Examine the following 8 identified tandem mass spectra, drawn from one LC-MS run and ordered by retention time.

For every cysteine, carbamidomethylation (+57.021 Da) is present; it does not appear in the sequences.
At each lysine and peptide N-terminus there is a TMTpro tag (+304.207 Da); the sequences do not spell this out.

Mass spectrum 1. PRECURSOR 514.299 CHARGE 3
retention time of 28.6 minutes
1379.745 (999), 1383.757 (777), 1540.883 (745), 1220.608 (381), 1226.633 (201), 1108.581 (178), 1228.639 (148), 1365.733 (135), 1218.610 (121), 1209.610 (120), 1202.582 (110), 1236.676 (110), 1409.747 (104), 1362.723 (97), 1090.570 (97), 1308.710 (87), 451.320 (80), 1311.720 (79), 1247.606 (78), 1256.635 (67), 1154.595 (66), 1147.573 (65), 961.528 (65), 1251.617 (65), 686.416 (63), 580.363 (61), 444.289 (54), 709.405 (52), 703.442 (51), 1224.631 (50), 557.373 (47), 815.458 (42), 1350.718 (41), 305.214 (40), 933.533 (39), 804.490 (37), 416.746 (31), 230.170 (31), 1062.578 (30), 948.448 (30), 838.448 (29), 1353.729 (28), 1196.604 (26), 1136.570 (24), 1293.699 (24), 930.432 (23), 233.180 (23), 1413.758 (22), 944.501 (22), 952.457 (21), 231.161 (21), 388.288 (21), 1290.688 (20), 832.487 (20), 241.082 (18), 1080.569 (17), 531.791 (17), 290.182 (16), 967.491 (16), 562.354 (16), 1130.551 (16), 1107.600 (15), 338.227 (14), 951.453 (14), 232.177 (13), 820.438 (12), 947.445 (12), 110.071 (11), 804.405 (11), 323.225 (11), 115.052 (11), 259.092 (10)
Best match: RLEEEEK - 90%
Fragment assignments:
231.161  b1^2
305.214  whole tag
416.746  b4^2
451.320  y1
531.791  y6-H2O^2
557.373  b2-NH3
562.354  y2-H2O
580.363  y2
686.416  b3-NH3
703.442  b3
709.405  y3
804.490  a4
815.458  b4-NH3
820.438  y4-H2O
832.487  b4
838.448  y4
933.533  a5
944.501  b5-NH3
961.528  b5
967.491  y5
1062.578  a6
1080.569  y6
1090.570  b6
1540.883  prec

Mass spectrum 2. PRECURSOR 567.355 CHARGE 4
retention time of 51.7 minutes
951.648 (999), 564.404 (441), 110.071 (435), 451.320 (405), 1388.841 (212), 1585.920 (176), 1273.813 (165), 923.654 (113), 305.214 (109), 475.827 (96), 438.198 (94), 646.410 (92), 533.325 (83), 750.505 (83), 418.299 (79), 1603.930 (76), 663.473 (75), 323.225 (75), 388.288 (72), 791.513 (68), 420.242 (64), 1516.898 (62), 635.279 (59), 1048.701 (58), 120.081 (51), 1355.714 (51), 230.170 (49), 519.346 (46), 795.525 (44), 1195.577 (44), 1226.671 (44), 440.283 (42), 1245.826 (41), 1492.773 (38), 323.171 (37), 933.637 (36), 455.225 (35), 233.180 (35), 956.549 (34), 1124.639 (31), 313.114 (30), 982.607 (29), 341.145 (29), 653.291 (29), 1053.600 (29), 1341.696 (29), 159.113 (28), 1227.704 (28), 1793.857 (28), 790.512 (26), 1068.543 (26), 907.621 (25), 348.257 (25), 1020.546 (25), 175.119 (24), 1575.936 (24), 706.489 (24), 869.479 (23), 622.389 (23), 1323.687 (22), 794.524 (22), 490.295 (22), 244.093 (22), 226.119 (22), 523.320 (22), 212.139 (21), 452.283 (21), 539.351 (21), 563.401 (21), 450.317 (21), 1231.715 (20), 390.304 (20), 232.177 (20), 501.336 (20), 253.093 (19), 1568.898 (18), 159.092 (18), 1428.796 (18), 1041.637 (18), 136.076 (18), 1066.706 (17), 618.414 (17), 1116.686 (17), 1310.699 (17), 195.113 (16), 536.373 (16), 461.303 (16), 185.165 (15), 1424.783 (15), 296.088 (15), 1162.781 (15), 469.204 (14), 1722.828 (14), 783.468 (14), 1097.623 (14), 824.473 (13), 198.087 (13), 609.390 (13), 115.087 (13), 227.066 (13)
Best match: ITKPPQDQSVIK - 99%
Fragment assignments:
195.113  internal PP
226.119  internal PQ
244.093  internal QD
305.214  whole tag
323.171  internal PPQ
341.145  internal PQD
390.304  a1
418.299  b1
438.198  internal PPQD
451.320  y1
469.204  internal PQDQ
501.336  b2-H2O
519.346  b2
564.404  y2
653.291  internal PPQDQS
663.473  y3
750.505  y4
923.654  a3
933.637  b3-H2O
951.648  b3
1048.701  b4
1245.826  a6
1273.813  b6
1388.841  b7
1516.898  b8
1575.936  a9
1585.920  b9-H2O
1603.930  b9

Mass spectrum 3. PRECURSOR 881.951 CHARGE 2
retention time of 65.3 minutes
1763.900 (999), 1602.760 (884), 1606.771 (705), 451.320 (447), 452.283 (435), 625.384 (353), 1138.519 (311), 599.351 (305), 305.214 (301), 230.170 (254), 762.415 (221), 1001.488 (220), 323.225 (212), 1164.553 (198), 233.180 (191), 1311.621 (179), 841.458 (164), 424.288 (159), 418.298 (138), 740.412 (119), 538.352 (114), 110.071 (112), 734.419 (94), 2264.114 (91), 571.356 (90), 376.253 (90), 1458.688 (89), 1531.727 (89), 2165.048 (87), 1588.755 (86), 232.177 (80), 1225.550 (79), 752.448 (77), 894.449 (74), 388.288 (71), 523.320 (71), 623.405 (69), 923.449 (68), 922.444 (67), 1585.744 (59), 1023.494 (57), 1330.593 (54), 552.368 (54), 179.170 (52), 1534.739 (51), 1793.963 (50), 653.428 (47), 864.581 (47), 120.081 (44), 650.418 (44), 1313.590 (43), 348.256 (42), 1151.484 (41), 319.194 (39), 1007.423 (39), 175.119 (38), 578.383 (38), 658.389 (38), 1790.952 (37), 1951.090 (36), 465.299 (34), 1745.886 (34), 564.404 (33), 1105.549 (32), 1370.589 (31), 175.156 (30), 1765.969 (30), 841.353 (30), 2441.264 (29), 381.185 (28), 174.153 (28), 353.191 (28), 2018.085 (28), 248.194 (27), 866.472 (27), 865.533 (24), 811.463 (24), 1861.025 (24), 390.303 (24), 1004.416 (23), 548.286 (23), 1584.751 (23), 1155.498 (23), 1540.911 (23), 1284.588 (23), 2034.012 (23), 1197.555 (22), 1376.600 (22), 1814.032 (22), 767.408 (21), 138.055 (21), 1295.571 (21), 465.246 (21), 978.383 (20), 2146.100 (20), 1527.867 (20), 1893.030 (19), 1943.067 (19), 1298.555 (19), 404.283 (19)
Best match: FFYCTDSSK - 99%
Fragment assignments:
120.081  imm(F)
305.214  whole tag
424.288  a1
451.320  y1
452.283  b1
538.352  y2
571.356  a2
599.351  b2
625.384  y3
734.419  a3
740.412  y4
762.415  b3
841.458  y5
894.449  a4
922.444  b4
923.449  b4 isotope
1001.488  y6
1023.494  b5
1138.519  b6
1164.553  y7
1197.555  a7
1225.550  b7
1311.621  y8

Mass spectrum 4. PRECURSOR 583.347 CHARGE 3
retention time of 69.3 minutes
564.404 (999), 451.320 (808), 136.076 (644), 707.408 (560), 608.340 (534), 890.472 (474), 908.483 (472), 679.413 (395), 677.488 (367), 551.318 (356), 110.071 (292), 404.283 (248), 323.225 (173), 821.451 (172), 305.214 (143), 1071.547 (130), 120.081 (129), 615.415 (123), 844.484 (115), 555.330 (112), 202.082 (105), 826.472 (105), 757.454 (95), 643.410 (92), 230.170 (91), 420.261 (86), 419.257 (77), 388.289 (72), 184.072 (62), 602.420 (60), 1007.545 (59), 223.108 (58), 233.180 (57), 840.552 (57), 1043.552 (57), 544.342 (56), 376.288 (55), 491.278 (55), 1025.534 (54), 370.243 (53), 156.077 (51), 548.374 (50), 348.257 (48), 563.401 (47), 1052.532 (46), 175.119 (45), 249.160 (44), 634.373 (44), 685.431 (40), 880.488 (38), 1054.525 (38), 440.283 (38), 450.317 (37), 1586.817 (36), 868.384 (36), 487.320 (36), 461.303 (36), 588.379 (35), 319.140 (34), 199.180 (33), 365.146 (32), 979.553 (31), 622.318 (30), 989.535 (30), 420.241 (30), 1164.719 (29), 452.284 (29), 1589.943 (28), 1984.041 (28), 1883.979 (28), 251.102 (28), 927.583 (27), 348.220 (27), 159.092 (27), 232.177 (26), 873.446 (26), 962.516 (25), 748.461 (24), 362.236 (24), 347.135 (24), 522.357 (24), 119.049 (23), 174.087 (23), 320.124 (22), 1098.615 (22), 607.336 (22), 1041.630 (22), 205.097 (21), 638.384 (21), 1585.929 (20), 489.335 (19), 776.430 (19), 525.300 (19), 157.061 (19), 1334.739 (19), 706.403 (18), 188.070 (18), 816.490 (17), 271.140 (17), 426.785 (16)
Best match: VM[+15.9949]GVNSYILK - 99%
Fragment assignments:
136.076  imm(Y)
174.087  internal NS-CO
184.072  internal NS-H2O
202.082  internal NS
223.108  internal SY-CO
251.102  internal SY
271.140  internal GVN
305.214  whole tag
347.135  internal NSY-H2O
365.146  internal NSY
376.288  a1
404.283  b1
451.320  y1
487.320  b2-CH4SO
544.342  b3-CH4SO
551.318  b2
564.404  y2
608.340  b3
643.410  b4-CH4SO
677.488  y3
679.413  a4
707.408  b4
757.454  b5-CH4SO
821.451  b5
840.552  y4
844.484  b6-CH4SO
880.488  a6
890.472  b6-H2O
908.483  b6
927.583  y5
1007.545  b7-CH4SO
1041.630  y6
1043.552  a7
1054.525  b7-NH3
1071.547  b7

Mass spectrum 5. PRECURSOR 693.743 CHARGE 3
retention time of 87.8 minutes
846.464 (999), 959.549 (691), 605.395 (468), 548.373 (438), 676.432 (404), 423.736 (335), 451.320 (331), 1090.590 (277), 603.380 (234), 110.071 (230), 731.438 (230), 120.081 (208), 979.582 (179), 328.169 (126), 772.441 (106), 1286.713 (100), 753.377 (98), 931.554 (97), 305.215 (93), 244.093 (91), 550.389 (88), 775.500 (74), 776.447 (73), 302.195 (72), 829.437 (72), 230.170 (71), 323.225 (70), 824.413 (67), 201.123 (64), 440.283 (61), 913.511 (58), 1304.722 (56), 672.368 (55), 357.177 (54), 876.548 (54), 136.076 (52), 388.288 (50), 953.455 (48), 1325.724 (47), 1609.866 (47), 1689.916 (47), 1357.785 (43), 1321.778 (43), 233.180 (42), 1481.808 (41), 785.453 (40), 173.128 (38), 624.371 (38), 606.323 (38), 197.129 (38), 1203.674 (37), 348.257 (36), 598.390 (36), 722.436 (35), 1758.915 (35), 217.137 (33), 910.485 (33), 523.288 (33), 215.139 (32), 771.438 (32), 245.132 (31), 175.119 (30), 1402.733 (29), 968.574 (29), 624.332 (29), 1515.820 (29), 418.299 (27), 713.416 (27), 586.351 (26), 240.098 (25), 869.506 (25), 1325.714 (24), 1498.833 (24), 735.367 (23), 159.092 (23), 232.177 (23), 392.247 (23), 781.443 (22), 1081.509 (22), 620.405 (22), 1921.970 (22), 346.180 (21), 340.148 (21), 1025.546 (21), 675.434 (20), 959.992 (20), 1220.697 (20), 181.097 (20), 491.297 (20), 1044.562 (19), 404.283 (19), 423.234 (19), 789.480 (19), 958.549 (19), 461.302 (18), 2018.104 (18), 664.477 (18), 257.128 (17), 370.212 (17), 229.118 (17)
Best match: GQLQDIMLTVAGPK - 99%
Fragment assignments:
173.128  internal TV-CO
197.129  internal LT-H2O
201.123  internal TV
215.139  internal LT
217.137  internal IM-CO
229.118  internal DI
244.093  internal QD
245.132  internal IM
305.215  whole tag
328.169  internal MLT-H2O
346.180  internal MLT
357.177  internal LQD
451.320  y1
548.373  y2
586.351  b3-NH3
603.380  b3
605.395  y3
676.432  y4
731.438  b4
775.500  y5
829.437  b5-NH3
846.464  b5
876.548  y6
931.554  a6
959.549  b6
1090.590  b7
1203.674  b8
1286.713  b9-H2O
1304.722  b9

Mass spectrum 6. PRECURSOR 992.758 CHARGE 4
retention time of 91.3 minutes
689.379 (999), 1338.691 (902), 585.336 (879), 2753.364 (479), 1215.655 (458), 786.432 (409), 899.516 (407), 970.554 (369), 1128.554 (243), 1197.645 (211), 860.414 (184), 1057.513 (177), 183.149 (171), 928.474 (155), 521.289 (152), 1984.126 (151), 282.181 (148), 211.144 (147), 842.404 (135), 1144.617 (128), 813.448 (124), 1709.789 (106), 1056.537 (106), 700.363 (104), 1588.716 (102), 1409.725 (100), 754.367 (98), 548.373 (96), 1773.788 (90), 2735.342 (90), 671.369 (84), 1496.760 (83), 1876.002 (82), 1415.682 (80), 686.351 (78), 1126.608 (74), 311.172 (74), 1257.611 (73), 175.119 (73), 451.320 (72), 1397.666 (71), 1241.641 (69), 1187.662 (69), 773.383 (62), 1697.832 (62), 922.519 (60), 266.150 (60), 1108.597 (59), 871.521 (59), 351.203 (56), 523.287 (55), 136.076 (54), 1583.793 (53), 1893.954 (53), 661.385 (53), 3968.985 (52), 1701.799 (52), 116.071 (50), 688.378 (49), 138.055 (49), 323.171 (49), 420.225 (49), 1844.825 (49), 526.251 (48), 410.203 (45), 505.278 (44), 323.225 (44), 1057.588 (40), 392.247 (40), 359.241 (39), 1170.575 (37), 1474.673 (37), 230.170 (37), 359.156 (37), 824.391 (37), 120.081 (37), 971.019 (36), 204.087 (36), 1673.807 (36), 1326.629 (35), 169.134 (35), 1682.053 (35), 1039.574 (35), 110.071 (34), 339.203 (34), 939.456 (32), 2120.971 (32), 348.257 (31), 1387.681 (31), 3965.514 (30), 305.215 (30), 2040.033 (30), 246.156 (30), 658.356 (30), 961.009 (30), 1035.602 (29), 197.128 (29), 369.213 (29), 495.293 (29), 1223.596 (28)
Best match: SEPAPLASSAPPAGSLYSSPVNSSAPLAEDIDPELAR - 99%
Fragment assignments:
136.076  imm(Y)
169.134  internal PV-CO
175.119  y1
183.149  internal PL-CO
197.128  internal PV
211.144  internal PL
246.156  y2
266.150  internal PAP
282.181  internal APL
305.215  whole tag
311.172  internal PVN
323.171  internal PPAG
359.241  y3
369.213  internal PLAS
392.247  b1
410.203  internal PPAGS
521.289  b2
523.287  internal PPAGSL
526.251  internal PLAED
585.336  y5
661.385  a4
671.369  b4-H2O
689.379  b4
700.363  y6
786.432  b5
813.448  y7
871.521  a6
899.516  b6
928.474  y8
970.554  b7
1039.574  b8-H2O
1057.513  y9
1057.588  b8
1126.608  b9-H2O
1128.554  y10
1144.617  b9
1187.662  a10
1197.645  b10-H2O
1215.655  b10
1241.641  y11
1338.691  y12
1409.725  y13
1496.760  y14
1583.793  y15
1697.832  y16
1893.954  y18
2735.342  y27-H2O
2753.364  y27

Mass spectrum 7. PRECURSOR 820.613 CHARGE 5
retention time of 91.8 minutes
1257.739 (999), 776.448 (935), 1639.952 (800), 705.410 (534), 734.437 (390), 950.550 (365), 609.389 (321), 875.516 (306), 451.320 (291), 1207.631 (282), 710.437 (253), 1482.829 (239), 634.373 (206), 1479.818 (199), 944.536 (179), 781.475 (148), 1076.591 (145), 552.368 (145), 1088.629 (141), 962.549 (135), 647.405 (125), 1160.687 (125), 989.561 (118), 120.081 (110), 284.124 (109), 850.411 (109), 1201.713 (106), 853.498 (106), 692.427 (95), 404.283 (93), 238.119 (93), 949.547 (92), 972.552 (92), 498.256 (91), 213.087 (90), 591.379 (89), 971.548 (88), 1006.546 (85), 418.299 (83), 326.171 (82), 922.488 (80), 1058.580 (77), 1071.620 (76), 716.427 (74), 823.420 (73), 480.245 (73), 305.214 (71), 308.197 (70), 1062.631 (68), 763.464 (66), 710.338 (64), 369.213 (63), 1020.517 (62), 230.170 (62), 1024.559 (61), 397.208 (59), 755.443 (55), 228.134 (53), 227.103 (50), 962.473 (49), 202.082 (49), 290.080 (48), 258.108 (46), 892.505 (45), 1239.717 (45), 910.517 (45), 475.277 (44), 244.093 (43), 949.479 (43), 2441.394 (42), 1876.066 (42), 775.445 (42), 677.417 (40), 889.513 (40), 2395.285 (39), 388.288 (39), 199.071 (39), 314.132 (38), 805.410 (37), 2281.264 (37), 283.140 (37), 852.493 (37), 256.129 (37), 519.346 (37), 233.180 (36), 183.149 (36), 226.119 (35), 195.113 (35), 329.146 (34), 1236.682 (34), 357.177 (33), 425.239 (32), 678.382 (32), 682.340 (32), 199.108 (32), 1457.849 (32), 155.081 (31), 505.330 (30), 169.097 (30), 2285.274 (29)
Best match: VTEAAVSNMPEGLTPDLVQEACESELNEATGTK - 99%
Fragment assignments:
284.124  internal PEG
305.214  whole tag
326.171  internal PDL
329.146  internal QEA
357.177  internal VQE
369.213  internal GLTP
397.208  internal PEGL
404.283  b1
425.239  internal PDLV
451.320  y1
498.256  internal PEGLT
505.330  b2
552.368  y2
591.379  y3-H2O
609.389  y3
634.373  b3
677.417  a4
682.340  internal PDLVQE
692.427  y4-H2O
705.410  b4
710.437  y4
763.464  y5-H2O
776.448  b5
781.475  y5
875.516  b6
892.505  y6-H2O
910.517  y6
944.536  b7-H2O
962.549  b7
1006.546  y7-H2O
1024.559  y7
1058.580  b8-H2O
1076.591  b8
1207.631  b9

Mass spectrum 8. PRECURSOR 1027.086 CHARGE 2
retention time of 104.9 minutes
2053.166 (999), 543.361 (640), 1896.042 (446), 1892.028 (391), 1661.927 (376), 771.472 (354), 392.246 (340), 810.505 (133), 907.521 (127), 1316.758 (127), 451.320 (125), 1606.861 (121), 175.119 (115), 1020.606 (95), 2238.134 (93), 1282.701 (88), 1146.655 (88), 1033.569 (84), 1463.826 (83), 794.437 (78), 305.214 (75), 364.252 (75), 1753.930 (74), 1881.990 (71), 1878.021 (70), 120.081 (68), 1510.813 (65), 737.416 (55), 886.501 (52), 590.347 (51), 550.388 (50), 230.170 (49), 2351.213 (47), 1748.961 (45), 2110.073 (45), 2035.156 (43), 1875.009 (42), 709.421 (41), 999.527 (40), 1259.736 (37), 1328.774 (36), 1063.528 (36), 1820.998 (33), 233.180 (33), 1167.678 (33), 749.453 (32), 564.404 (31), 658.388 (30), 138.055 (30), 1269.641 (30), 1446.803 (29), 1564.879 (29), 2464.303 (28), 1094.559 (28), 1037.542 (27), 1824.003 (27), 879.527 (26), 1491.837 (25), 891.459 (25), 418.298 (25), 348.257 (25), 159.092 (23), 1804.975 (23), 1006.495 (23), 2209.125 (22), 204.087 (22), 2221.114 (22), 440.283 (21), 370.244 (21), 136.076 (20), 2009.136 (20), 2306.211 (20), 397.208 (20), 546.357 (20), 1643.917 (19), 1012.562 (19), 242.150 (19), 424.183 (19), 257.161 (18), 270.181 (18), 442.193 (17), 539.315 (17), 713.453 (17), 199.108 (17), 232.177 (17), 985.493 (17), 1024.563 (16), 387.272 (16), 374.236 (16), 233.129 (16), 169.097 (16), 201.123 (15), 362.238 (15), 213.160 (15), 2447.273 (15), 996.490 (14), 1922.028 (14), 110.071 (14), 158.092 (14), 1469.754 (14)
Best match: SPTFGLLFDIDGVLVR - 99%
Fragment assignments:
120.081  imm(F)
158.092  y1-NH3
175.119  y1
199.108  internal PT
213.160  internal VL
257.161  y2-NH3
270.181  internal GVL
305.214  whole tag
364.252  a1
370.244  y3-NH3
387.272  y3
392.246  b1
543.361  y5
590.347  b3
658.388  y6
709.421  a4
737.416  b4
771.472  y7
794.437  b5
879.527  a6
886.501  y8
907.521  b6
1020.606  b7
1033.569  y9
1146.655  y10
1167.678  b8
1259.736  y11
1282.701  b9
1316.758  y12
1446.803  y13-NH3
1463.826  y13
1510.813  b11
1564.879  y14
1643.917  y15-H2O
1661.927  y15
2053.166  prec

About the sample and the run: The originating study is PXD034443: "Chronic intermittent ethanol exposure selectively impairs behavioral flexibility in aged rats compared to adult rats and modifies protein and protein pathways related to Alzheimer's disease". organism=Rattus norvegicus. Young adult (8 weeks) and aged (70 weeks) rats received ethanol or water by gavage every other day ten times, then were tested for spatial memory and behavioral flexibility. Hippocampal proteomes and phosphoproteomes were compared between ethanol- and water-treated rats within each age group using TMTpro multiplexing, with one plex per age group fractionated into many runs. Sample conditions: material: hippocampus; time: aged (70 weeks old at start); tmt mix: ethanol gavage and water gavage rats; fraction: 15. The enzyme used for digestion was trypsin. The spectra were recorded on Q Exactive HF.